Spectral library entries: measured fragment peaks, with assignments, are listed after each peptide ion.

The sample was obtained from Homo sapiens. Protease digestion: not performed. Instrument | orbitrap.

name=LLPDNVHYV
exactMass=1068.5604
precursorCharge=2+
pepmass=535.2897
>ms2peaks
> 84.082 9
> 86.097 100 "immonium L/I"
> 110.072 19 "immonium H"
> 120.082 5
> 129.103 18
> 132.103 4
> 136.076 55 "immonium Y"
> 173.129 10
> 185.093 5 "internal PD-CO"
> 199.181 74 "a(2)"
> 212.104 6
> 212.680 10
> 213.087 8 "internal PD"
> 227.176 14 "b(2)"
> 268.135 5
> 281.150 13 "y(2)"
> 282.133 13
> 301.130 10 "internal HY"
> 327.132 11 "internal PDN"
> 329.182 7
> 333.167 4
> 351.177 4 "internal NVH"
> 363.666 11
> 372.671 13
> 398.204 13
> 418.209 26 "y(3)"
> 422.204 42 "y(7)(2+)"
> 426.200 13 "internal PDNV"
> 466.205 6 "internal DNVH"
> 518.240 5
> 545.249 4
> 563.258 40 "internal PDNVH"
> 628.221 7
> 629.270 7
> 631.318 7 "y(5)"
> 698.322 6
> 726.322 20 "internal PDNVHY"
> 741.304 12
> 746.348 19 "y(6)"
> 843.406 27 "y(7)"
Posterior probability: 99%

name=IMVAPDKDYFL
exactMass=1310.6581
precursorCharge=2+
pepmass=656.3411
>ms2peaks
> 120.081 56 "immonium F"
> 129.103 15
> 132.102 23 "y(1)"
> 136.076 66 "immonium Y"
> 143.118 9
> 157.134 13
> 169.134 53
> 182.082 9
> 184.075 8
> 187.145 8
> 199.182 8
> 213.088 8 "internal PD"
> 217.138 100 "a(2)"
> 231.118 8 "internal MV"
> 245.133 92 "b(2)"
> 245.187 7
> 249.160 14
> 277.156 8
> 279.171 12 "y(2)"
> 341.182 25 "internal PDK"
> 344.201 25 "b(3)"
> 438.201 8
> 449.221 11 "y(7)(2+)"
> 456.209 23 "internal PDKD"
> 527.254 8
> 591.285 8 "y(10)-NH3(2+)"
> 619.275 24 "internal PDKDY"
> 685.351 9 "y(5)"
> 738.343 7
> 766.342 43 "internal PDKDYF"
> 789.377 11
> 837.384 25
> 870.441 8 "b(8)"
> 897.438 52 "y(7)"
> 906.388 9
> 936.451 8
> 968.467 22 "y(8)"
> 1033.503 16 "b(9)"
> 1035.439 15
> 1067.533 13 "y(9)"
Posterior probability: 99%

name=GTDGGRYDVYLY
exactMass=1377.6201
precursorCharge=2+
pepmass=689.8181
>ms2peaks
> 119.050 6
> 120.081 8
> 129.103 9
> 131.082 8 "a(2)"
> 136.076 100 "immonium Y"
> 159.077 5 "b(2)"
> 159.114 17
> 165.055 25
> 182.082 53 "y(1)"
> 187.109 6
> 213.420 4
> 230.151 5
> 249.160 20
> 256.094 8 "b(3)-H2O"
> 269.113 10
> 274.104 7 "b(3)"
> 277.156 8 "y(2)-H2O"
> 295.166 25 "y(2)"
> 447.208 6
> 528.744 8
> 533.735 4 "b(10)-H2O(2+)"
> 549.246 5
> 657.295 9
> 664.270 4
> 740.339 6
> 770.376 5
> 783.384 4
> 811.378 9
> 820.396 9
> 822.340 48 "b(8)"
> 893.416 7 "a(9)"
> 921.410 72 "b(9)"
> 926.398 5
> 935.425 5
> 1038.471 14
> 1056.476 35 "a(10)"
> 1084.473 98 "b(10)"
> 1169.557 20 "a(11)"
> 1197.566 19 "b(11)"
> 1220.567 5 "y(10)"
Posterior probability: 99%